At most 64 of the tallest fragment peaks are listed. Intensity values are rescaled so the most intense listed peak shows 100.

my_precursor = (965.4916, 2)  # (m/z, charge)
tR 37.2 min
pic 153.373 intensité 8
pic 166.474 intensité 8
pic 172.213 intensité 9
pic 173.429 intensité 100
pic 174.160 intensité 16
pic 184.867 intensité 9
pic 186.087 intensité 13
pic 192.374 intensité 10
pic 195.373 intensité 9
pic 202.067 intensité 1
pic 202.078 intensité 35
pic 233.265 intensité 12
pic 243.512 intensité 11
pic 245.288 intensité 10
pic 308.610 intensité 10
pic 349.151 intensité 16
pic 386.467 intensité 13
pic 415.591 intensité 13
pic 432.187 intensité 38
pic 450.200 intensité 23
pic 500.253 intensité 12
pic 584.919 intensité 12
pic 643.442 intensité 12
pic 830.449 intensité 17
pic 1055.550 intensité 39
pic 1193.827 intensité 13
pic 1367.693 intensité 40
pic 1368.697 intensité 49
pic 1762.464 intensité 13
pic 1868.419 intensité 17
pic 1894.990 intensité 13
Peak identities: 830.449 is y8+ | 1055.550 is y11+ | 1367.693 is y14+ | 186.087 is b2+ | 349.151 is b3+ | 450.200 is b4+ | 432.187 is b4-H2O+ | 1368.697 is y14+ isotope
Proposed peptides:
  NAYTIPSQPGAPEVMAVGK (confidence 90%)
Mass error: +1.1 ppm; Explained intensity: 39%; From protein: Titin (LOC106582275, A0A1S3NZ45); Taxon: Salmo salar; Residues whose order the peaks leave open: N1-A2, P6-Q8, P9-A11, P12-K19

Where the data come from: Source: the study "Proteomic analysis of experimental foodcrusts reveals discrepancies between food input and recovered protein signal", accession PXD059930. The enzyme used for digestion was trypsin. The measurements used Orbitrap Fusion as the mass spectrometer and HCD for fragmentation.